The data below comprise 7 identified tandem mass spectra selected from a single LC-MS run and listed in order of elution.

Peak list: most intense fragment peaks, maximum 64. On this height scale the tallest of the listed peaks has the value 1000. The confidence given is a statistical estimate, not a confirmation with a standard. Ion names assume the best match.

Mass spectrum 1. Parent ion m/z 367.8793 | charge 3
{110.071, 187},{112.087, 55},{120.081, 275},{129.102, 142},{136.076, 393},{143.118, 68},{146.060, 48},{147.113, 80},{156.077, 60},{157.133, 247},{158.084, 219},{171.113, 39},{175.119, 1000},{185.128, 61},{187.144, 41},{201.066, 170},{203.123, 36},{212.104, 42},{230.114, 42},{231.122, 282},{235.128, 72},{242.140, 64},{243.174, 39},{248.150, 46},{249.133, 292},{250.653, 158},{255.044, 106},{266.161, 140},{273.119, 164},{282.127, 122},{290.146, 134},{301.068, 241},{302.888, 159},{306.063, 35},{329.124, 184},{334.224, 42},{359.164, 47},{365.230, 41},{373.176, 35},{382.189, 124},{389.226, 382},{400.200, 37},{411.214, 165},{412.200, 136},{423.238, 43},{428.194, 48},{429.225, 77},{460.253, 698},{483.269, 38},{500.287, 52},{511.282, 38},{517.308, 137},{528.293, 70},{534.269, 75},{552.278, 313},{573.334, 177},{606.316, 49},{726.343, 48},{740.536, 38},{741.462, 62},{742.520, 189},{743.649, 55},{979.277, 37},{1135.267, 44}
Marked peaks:
ion	m/z
H immonium	110.071
R-NH3 immonium	112.087
Y immonium	136.076
AV-CO internal	143.118
IA-CO internal	157.133
AV internal	171.113
y1	175.119
IA internal	185.128
b2-H2O	248.150
b2-NH3	249.133
b2	266.161
y2-NH3	273.119
y2	290.146
HYV internal	400.200
b3-H2O	411.214
b3-NH3	412.200
b3	429.225
y4	460.253
b4	528.293
y5	573.334
Peptide call: KHYVIAVDR via the M+1 peak (confidence 99%)
Chemical formula: C50H81N15O13 | Residues whose order the peaks leave open: K1-H2, A6-V7

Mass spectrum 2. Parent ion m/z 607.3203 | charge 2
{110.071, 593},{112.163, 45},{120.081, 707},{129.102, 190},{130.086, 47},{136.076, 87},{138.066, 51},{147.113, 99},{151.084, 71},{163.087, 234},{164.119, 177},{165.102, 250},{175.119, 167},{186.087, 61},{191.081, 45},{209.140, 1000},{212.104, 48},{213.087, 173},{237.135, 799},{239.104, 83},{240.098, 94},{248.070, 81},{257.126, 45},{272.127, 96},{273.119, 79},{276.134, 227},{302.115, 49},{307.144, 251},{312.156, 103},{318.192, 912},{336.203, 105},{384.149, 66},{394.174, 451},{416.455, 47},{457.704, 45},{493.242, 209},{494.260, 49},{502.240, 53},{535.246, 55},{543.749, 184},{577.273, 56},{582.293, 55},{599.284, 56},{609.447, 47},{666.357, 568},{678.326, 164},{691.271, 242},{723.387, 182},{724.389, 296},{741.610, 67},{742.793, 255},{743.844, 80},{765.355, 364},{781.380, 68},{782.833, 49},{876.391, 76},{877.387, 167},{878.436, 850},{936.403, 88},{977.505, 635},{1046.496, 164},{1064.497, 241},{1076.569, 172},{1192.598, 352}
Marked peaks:
ion	m/z
H immonium	110.071
Y immonium	136.076
y1	175.119
a2	209.140
PD internal	213.087
b2	237.135
VPD internal	312.156
b3-H2O	318.192
b3	336.203
y6	666.357
y7	781.380
y8	878.436
y9	977.505
y10	1076.569
Peptide call: HVVPDVYTAGR (confidence 99%)
Chemical formula: C54H84N16O16 | Cleavage: one end was not made by the enzyme | Residues whose order the peaks leave open: V6-G10

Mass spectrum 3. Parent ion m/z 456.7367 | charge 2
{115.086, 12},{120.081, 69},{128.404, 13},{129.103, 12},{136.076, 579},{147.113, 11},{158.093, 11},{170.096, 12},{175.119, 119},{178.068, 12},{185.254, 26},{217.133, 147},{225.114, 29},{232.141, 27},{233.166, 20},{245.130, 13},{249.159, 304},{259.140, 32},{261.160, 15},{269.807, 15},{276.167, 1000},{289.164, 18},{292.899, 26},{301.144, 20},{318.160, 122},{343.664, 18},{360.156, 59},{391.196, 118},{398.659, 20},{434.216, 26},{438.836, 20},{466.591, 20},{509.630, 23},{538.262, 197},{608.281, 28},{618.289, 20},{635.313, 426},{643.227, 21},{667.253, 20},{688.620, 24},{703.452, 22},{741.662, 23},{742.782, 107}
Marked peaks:
ion	m/z
F immonium	120.081
Y immonium	136.076
y1-NH3	158.093
y1	175.119
PF-CO internal	217.133
PF internal	245.130
a2	249.159
y2	276.167
y5++	318.160
PFD internal	360.156
y3	391.196
y4	538.262
b5-H2O	618.289
y5	635.313
Peptide call: IYPFDTR via the M+1 peak (confidence 99%)
Chemical formula: C43H62N10O12 | Residues whose order the peaks leave open: I1-Y2

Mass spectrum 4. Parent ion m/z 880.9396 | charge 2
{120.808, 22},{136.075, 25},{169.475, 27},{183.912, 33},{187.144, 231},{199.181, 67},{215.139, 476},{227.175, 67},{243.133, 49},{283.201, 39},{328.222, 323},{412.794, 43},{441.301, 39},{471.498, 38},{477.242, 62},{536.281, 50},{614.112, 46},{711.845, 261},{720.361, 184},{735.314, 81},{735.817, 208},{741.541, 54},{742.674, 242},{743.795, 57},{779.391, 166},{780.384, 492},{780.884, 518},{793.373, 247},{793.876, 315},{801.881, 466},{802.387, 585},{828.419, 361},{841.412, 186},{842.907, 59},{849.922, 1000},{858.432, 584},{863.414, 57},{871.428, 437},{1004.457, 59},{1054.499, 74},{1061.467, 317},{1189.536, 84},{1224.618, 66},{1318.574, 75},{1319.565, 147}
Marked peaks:
ion	m/z
Y immonium	136.075
a2	187.144
b2	215.139
b3	328.222
b4	441.301
y5	477.242
precursor-NH3++	871.428
y10	1004.457
y11	1061.467
y12	1189.536
y13	1318.574
Peptide call: TLLLEQGGGSYYSTGGR via the M+2 peak (confidence 85%)
Chemical formula: C76H119N21O27 | Residues whose order the peaks leave open: T1-L2, G8-Y12, S13-R17

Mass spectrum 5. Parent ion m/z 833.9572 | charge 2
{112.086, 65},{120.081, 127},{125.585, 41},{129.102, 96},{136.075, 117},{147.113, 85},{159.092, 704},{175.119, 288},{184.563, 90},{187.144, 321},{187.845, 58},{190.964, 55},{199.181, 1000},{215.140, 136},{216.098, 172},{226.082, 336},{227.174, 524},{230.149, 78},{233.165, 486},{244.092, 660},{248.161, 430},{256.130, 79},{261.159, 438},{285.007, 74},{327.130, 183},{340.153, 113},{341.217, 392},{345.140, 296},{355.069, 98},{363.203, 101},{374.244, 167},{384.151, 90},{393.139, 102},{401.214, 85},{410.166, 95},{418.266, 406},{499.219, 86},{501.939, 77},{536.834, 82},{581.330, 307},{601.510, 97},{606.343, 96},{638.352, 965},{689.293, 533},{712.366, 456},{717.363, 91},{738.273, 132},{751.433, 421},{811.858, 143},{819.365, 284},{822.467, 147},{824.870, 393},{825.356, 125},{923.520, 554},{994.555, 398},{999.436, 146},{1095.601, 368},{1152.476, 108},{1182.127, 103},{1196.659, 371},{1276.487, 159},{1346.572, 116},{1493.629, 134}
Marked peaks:
ion	m/z
y1-H2O	129.102
Y immonium	136.075
y1	147.113
IT-CO internal	187.144
a2	199.181
IT internal	215.140
NE-CO internal	216.098
NE-H2O internal	226.082
b2	227.174
y2-H2O	230.149
NE internal	244.092
y2	248.161
NET-H2O internal	327.130
b3	341.217
NET internal	345.140
y4	418.266
y5	581.330
y6	638.352
y7	751.433
y8	822.467
y9	923.520
y10	994.555
y11	1095.601
y12	1196.659
Peptide call: LINETTATALGYGITK via the M+1 peak (confidence 99%)
Chemical formula: C74H124N18O25 | Residues whose order the peaks leave open: G13-I14

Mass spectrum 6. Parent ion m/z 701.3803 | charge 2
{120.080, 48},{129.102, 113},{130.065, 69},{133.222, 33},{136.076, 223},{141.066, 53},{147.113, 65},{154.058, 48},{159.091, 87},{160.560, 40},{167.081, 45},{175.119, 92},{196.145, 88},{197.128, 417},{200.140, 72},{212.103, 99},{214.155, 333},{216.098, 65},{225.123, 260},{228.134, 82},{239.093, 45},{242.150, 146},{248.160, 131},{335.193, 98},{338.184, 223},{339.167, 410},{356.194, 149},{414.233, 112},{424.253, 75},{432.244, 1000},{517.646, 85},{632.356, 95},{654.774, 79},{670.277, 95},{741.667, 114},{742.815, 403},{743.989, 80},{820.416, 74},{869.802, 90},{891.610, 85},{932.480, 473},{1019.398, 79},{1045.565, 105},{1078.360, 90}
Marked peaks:
ion	m/z
y1-H2O	129.102
y1	147.113
W immonium	159.091
LN-CO internal	200.140
a2	214.155
b2-NH3	225.123
LN internal	228.134
b2	242.150
y2	248.160
y3	335.193
b3-H2O	338.184
b3-NH3	339.167
b3	356.194
y4-H2O	414.233
y4	432.244
y6	632.356
y9	932.480
y10	1045.565
Peptide call: QLNIGGWSLPSTK via the M+1 peak (confidence 99%)
Chemical formula: C63H101N17O19 | Residues whose order the peaks leave open: Q1-L2, G5-W7, S8-L9

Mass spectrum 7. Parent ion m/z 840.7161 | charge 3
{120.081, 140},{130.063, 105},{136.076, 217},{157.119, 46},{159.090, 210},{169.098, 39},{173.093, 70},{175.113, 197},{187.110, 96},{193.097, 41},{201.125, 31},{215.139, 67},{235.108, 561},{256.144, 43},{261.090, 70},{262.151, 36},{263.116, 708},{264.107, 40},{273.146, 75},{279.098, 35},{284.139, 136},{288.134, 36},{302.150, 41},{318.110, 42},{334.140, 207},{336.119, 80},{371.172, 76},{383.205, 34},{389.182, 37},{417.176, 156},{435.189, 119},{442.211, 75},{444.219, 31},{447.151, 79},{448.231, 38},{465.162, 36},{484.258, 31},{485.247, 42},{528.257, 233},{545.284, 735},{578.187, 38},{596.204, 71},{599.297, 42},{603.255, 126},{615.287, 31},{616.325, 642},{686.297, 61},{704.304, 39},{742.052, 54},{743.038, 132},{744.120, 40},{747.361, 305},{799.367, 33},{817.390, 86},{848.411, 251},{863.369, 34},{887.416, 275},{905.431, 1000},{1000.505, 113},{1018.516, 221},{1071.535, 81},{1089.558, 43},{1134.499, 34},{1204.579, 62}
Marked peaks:
ion	m/z
F immonium	120.081
Y immonium	136.076
W immonium	159.090
AP internal	169.098
AT internal	173.093
TL internal	215.139
a2	235.108
PW-CO internal	256.144
ME internal	261.090
y2	262.151
y4++	273.146
YD internal	279.098
PW internal	284.139
TW internal	288.134
MEG internal	318.110
b3	334.140
GYD internal	336.119
PWS internal	371.172
TWT internal	389.182
b4-H2O	417.176
b4	435.189
APWS internal	442.211
y8-H2O++	444.219
y3	448.231
EGYD internal	465.162
y4-NH3	528.257
y4	545.284
y5-NH3	599.297
b5-H2O	603.255
y5	616.325
b6-H2O	704.304
y6	747.361
b7-H2O	817.390
y7	848.411
y8-H2O	887.416
y8	905.431
y9-H2O	1000.505
y9	1018.516
y10-H2O	1071.535
y10	1089.558
b10-H2O	1134.499
y11	1204.579
Peptide call: DFATWTLMEGYDALGTMAPWSR via the M+1 peak (confidence 99%)
Chemical formula: C114H163N27O34S2 | Residues whose order the peaks leave open: D1-A3, W5-Y11, S21-R22

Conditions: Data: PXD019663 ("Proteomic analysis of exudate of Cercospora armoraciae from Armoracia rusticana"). Sample source (organism): Cercospora armoraciae. Conditions of this sample: material: hyphal exudate droplets; medium: potato dextrose agar; time: 20 days growth. The sample was digested using trypsin. These spectra were measured on Orbitrap Fusion Lumos.